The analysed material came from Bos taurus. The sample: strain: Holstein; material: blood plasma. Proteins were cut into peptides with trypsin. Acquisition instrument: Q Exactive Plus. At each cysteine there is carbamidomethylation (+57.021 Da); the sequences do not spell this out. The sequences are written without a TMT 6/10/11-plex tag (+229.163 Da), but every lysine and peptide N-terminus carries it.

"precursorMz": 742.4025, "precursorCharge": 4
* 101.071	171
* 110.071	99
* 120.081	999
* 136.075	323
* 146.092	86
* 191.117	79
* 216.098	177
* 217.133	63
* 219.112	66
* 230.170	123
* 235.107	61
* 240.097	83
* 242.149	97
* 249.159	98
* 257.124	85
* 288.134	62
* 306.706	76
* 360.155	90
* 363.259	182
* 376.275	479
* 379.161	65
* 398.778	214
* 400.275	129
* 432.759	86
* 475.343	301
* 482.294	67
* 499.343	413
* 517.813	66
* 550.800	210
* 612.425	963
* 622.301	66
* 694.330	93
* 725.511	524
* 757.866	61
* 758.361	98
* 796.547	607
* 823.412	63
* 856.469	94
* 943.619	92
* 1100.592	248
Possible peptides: none found